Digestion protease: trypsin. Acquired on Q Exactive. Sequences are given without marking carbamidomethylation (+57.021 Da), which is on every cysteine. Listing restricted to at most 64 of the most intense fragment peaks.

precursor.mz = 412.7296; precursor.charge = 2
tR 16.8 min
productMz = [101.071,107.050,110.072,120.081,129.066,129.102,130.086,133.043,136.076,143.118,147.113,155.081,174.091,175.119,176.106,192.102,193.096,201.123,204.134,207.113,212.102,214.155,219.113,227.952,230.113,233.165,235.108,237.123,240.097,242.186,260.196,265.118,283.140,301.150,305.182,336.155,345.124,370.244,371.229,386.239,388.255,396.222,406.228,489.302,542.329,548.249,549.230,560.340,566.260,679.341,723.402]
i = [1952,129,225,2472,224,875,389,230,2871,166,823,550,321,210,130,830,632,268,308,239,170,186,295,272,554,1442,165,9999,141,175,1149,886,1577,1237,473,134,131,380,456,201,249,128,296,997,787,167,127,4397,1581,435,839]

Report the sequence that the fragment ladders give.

With m/z 412.7296 and charge 2+, the precursor has a neutral mass of 823.445 Da.

y-ion ladder, read starting at the C-terminus, from H2O plus a proton (19.018):
y1 147.113: +128.095 = K
y2 260.196: +113.083 = L/I
y3 388.255: +128.059 = Q
y4 489.302: +101.047 = T
y5 560.340: +71.038 = A
y6 723.402: +163.062 = Y
Intact peptide (MH+) less the final y ion: 101.05 = T

b series from the N-terminal end, starting value H+ (1.007):
b2 265.118: +264.111 = a gap, perhaps T + Y
b3 336.155: +71.037 = A

Sequence matched: TYATQIK (theoretical mass 823.444 Da). Note that the steps do not separate L from I.

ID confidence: very strong, 99%
Peak labels:
101.071,imm(Q)
129.102,y1-H2O
130.086,y1-NH3
136.076,imm(Y)
147.113,y1
207.113,int YA-CO
212.102,int TQ-H2O
230.113,int TQ
235.108,int YA
237.123,a2
242.186,y2-H2O
260.196,y2
265.118,b2
283.140,int ATQ-H2O
301.150,int ATQ
336.155,b3
370.244,y3-H2O
371.229,y3-NH3
388.255,y3
489.302,y4
542.329,y5-H2O
560.340,y5
723.402,y6
Another precursor seems to contribute: FICTTGK, 2+, precursor 413.71. Ions: y2 204.134, y3 305.182, y4 406.228, y5 566.260, y6 679.341